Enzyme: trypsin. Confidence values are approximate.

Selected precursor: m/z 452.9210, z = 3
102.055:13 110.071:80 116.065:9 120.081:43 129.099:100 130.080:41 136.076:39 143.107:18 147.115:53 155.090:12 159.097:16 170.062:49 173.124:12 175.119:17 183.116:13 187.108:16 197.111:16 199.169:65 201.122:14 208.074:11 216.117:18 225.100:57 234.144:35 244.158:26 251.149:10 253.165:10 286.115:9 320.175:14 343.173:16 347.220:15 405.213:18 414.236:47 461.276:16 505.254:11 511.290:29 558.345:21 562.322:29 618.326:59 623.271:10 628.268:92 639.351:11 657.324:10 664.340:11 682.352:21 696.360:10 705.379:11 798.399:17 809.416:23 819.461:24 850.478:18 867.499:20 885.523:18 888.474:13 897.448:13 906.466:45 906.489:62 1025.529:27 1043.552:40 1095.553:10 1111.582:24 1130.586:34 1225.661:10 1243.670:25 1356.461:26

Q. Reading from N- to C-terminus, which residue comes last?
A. Lysine, symbol K.

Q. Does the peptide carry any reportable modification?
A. No, there is none to report.

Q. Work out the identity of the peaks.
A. 147.12 is y1 +K; 234.14 is y2 +S; 461.28 is y4 +NL; 562.32 is y5 +T; 819.46 is y8 +GSL; 906.49 is y9 +S; 1043.55 is y10 +H; 1130.59 is y11 +S; 1243.67 is y12 +I; 682.35 is b7; 888.47 is y9-H2O; 1025.53 is y10-H2O; 1225.66 is y12-H2O; 664.34 is b7-H2O; 110.07 is imm. H

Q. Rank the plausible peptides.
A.
1) LISHSGSLTNLSK (confidence 0.99)

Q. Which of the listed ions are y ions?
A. y1, y2, y4, y5, y8, y9, y10, y11 and y12.

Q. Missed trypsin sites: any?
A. Count: 0.

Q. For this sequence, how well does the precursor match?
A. Theoretical m/z = 452.9209, thus error = +0.2 ppm.